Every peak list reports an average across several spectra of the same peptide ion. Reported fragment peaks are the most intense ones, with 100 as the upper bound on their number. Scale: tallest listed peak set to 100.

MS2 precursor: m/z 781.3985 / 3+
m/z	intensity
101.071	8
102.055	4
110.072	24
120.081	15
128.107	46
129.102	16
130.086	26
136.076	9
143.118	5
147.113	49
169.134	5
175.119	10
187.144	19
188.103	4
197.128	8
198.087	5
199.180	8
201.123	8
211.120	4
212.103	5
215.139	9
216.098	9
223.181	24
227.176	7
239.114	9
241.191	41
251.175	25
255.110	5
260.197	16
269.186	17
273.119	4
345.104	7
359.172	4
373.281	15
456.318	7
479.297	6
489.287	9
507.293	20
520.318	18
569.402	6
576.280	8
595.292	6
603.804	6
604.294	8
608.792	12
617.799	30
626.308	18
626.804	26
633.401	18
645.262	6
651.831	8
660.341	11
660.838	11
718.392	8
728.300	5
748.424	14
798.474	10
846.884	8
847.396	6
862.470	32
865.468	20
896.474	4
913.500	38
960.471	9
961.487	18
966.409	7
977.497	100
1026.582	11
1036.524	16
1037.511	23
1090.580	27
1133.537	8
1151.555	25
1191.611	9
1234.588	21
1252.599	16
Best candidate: IIT[Carbamyl]HPNFNGNTLDNDIM[Oxidation]LIK (secure)
Modifications: carbamylation on T3 and oxidation on M17; Calculated mass: 2341.1736 Da; Cleavages seen: 12 of 19
Matched peaks: y(8) 977.497 | y(1) 147.113 | y(8)-CH4SO 913.500 | y(7) 862.470 | b(11)-H2O^2 617.799 | y(9) 1090.580 | y(1)-NH3 130.086 | b(11)^2 626.804 | b(10) 1151.555 | imm H 110.072 | b(9) 1037.511 | b(11)-H2O 1234.588 | y(3)^2 187.144 | y(5) 633.401 | y(4) 520.318 | y(1)-H2O 129.102 | y(2) 260.197 | b(11) 1252.599 | imm F 120.081 | y(3) 373.281 | y(6) 748.424 | y(9)-CH4SO 1026.582 | y(7)-CH4SO 798.474 | internal TL 215.139 | y(8)-NH3 960.471 | internal NT 216.098 | y(10) 1191.611 | b(10)-H2O 1133.537 | a(2) 199.180 | internal TL-H2O 197.128 | b(10)^2 576.280 | b(15)-NH3^2 846.884 | y(4)-CH4SO 456.318 | internal DND 345.104 | b(2) 227.176 | b(15)-NH3^2 isotope 847.396 | y(5)-CH4SO 569.402 | internal PN 212.103 | internal NT-H2O 198.087 | internal GNT-H2O 255.110 | internal GNT 273.119 | internal PNF 359.172 | internal NT-CO 188.103

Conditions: The origin of the sample is Escherichia coli. Fragmentation method: HCD.